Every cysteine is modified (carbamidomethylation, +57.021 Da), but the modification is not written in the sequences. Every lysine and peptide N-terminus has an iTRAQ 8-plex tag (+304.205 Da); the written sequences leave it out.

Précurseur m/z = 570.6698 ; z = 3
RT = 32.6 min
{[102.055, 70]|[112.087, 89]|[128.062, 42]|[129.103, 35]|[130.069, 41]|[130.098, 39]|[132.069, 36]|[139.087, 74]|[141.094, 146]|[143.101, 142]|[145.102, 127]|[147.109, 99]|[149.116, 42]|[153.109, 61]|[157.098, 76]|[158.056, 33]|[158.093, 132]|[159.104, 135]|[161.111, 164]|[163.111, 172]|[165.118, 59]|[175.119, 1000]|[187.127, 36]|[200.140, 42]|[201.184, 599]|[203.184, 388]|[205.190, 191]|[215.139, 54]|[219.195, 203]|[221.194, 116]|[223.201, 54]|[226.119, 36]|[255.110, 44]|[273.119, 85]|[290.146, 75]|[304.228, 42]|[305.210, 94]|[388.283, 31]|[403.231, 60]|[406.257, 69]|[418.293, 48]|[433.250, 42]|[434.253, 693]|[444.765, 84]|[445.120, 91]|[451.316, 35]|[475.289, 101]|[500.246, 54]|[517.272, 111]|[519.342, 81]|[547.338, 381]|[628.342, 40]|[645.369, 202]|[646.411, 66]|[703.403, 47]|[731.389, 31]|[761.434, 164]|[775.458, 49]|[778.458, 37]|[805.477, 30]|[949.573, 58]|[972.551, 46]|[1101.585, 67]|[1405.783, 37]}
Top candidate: ELVDKNIDR - 0.99
PTMs: only the fixed ones
Chemical formula: C60[13C]14H128N20[15N]2O23
Monoisotopic mass: 1708.9933 Da
Precursor error: -3.4 ppm
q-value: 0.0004
Order not fixed by the main ion series: none
Peaks accounted for: imm. E 102.055; imm. R-NH3 112.087; y1-NH3+ 158.093; y1+ 175.119; y2-NH3+ 273.119; y2+ 290.146; intact tag 305.210; y3+ 403.231; a1+ 406.257; b1+ 434.253; y5++ 475.289; y4-NH3+ 500.246; y4+ 517.272; a2+ 519.342; b2+ 547.338; b3+ 646.411; b4+ 761.434; internal-DKNI 775.458; y5+ 949.573

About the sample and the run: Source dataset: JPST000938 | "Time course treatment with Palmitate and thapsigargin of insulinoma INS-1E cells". This sample is of Rattus rattus origin. Conditions of this sample: material: INS-1E insulinoma cells; strain: INS-1E. Digested with trypsin. Instrument: LTQ Orbitrap Velos (fragmentation by HCD).